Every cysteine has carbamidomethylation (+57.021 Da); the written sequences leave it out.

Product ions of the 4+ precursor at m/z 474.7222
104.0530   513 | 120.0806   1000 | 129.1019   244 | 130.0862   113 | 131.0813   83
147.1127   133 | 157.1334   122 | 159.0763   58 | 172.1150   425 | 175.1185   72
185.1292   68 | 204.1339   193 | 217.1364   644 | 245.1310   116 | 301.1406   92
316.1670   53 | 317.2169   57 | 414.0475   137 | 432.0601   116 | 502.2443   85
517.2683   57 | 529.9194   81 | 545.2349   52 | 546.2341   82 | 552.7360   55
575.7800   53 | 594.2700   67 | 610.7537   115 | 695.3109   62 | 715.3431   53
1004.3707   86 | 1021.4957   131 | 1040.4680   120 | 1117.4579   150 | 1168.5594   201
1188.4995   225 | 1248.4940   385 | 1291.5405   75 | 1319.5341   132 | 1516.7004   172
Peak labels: 147.1127 (y1 +K) | 204.1339 (y2 +G) | 317.2169 (y3 +L) | 245.1310 (b2 +ML) | 316.1670 (b3 +A) | 1248.4940 (b11) | 1319.5341 (b12 +A) | 129.1019 (y1-H2O) | 130.0862 (y1-NH3) | 1021.4957 (y10-CH4SO) | 1168.5594 (y11-CH4SO) | 1516.7004 (y14-CH4SO) | 217.1364 (a2) | 1291.5405 (a12) | 131.0813 (internal-AS-CO) | 157.1334 (internal-LA-CO) | 159.0763 (internal-AS) | 185.1292 (internal-LA) | 104.0530 (M immonium) | 120.0806 (F immonium)
Interpretation: MLASNFFAQAEALM[Oxidation]LGK + a calcium ion in place of two protons (+37.947 Da) (site open)
Probability correct: 40%

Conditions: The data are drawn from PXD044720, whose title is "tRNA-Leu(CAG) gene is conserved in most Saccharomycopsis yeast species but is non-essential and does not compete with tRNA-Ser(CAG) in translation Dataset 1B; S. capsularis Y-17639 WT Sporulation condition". Organism(s): Saccharomycopsis capsularis. Recorded for this sample: strain: Y-17639; genotype: wild type; material: cells; medium: YM agar; time: 24 days; condition: sporulation. The protease here was trypsin. The measurements were made on Q Exactive. The software merged each recognised isotope cluster into one peak at charge 1.